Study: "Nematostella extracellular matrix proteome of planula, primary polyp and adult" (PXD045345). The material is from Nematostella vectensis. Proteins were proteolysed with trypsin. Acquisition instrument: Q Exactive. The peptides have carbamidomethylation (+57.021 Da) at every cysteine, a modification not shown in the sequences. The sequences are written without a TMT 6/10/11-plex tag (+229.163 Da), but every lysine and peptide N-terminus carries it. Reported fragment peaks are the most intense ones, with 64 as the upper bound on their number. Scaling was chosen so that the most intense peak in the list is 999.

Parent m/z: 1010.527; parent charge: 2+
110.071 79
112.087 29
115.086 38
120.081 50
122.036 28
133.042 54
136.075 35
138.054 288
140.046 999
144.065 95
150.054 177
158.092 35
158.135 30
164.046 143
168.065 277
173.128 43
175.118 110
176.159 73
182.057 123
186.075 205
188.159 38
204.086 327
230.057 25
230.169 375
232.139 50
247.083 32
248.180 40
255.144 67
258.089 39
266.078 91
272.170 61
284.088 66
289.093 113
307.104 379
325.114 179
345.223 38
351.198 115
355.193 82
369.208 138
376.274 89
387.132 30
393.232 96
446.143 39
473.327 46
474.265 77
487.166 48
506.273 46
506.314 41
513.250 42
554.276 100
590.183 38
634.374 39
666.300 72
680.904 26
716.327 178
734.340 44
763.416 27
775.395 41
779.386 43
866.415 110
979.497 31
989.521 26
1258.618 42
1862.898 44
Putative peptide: YIQEHMTISVDELGR
Probability: 0.90
Mods: only the fixed ones; Formula: C85[13C]4H143N22[15N]O28S; Monoisotopic mass: 2019.0298 Da; Intensity explained: 17%; Bonds covered: 10 of 14; From protein: T-complex protein 1 subunit alpha (NEMVEDRAFT_v1g109595, A7S924); Position in protein: 81-95; Taxon: Nematostella vectensis; Precursor neutral mass: 2019.039 Da
Fragment matches:
110.071 79 imm(H)
112.087 29 imm(R-NH3)
115.086 38 unknown
120.081 50 unknown
122.036 28 unknown
133.042 54 unknown
136.075 35 imm(Y)
138.054 288 unknown
140.046 999 unknown
144.065 95 unknown
150.054 177 unknown
158.092 35 y1-NH3+
158.135 30 unknown
164.046 143 unknown
168.065 277 unknown
173.128 43 unknown
175.118 110 y1+
176.159 73 unknown
182.057 123 unknown
186.075 205 unknown
188.159 38 unknown
204.086 327 unknown
230.057 25 unknown
230.169 375 tag ion
232.139 50 y2+
247.083 32 unknown
248.180 40 unknown
255.144 67 unknown
258.089 39 unknown
266.078 91 unknown
272.170 61 unknown
284.088 66 unknown
289.093 113 unknown
307.104 379 unknown
325.114 179 unknown
345.223 38 y3+
351.198 115 unknown
355.193 82 unknown
369.208 138 unknown
376.274 89 unknown
387.132 30 unknown
393.232 96 b1+
446.143 39 unknown
473.327 46 unknown
474.265 77 y4+
487.166 48 unknown
506.273 46 unknown
506.314 41 b2+
513.250 42 unknown
554.276 100 unknown
590.183 38 unknown
634.374 39 b3+
666.300 72 unknown
680.904 26 unknown
716.327 178 unknown
734.340 44 unknown
763.416 27 b4+
775.395 41 y7+
779.386 43 unknown
866.415 110 unknown
979.497 31 unknown
989.521 26 y9+
1258.618 42 unknown
1862.898 44 unknown